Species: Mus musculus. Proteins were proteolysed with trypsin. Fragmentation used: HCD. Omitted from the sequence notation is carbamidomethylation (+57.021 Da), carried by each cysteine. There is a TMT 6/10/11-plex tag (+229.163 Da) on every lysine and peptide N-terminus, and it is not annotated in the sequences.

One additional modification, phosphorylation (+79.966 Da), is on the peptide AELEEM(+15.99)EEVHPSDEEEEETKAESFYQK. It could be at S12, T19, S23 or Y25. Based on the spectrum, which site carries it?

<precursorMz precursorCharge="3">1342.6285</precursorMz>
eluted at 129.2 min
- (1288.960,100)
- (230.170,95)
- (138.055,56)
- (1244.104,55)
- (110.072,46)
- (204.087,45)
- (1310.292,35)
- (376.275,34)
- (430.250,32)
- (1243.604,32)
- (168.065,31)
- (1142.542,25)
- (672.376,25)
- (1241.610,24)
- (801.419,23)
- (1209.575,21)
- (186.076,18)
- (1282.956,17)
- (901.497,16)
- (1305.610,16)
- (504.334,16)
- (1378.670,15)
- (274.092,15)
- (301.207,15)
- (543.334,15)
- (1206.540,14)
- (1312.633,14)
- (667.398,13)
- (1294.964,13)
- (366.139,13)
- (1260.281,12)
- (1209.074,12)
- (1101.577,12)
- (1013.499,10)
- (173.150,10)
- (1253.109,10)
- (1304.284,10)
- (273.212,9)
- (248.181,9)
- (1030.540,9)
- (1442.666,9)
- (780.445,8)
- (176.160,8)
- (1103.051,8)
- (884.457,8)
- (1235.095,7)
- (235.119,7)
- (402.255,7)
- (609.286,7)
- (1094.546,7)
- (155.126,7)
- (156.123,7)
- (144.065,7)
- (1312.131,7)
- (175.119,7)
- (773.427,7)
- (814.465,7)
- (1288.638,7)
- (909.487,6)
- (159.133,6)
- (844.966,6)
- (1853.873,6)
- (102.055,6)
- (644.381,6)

Position of the modification: S12. Written out: AELEEM(+15.99)EEVHPS(+79.97)DEEEEETKAESFYQK. S12, not T19, is consistent with y9++ at 780.445, y11++ at 909.487 and y14++ at 1103.051. On the basis of y5 at 901.497, y6 at 1030.540 and y7 at 1101.577, the site that fits is S12, not S23. A modification at S12 accounts for y3 at 667.398, y5 at 901.497 and y7 at 1101.577, whereas one at Y25 does not.

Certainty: 99%
Fragment annotation:
  102.055 immonium E
  110.072 immonium H
  230.170 whole tag
  273.212 a1
  301.207 b1
  376.275 y1
  402.255 a2
  430.250 b2
  504.334 y2
  543.334 b3
  644.381 a4
  667.398 y3
  672.376 b4
  773.427 a5
  780.445 y9++
  801.419 b5
  814.465 y4
  844.966 y10++
  884.457 b6-CH4SO
  901.497 y5
  909.487 y11++
  1013.499 b7-CH4SO
  1030.540 y6
  1094.546 y14-NH3++
  1101.577 y7
  1103.051 y14++
  1142.542 b8-CH4SO
  1206.540 b8
  1241.610 b9-CH4SO
  1243.604 y17-H3PO4++
  1244.104 y17-H3PO4++ M+1
  1305.610 b9
  1312.131 y18-H3PO4++
  1312.633 y18-H3PO4++ M+1
  1378.670 b10-CH4SO
  1442.666 b10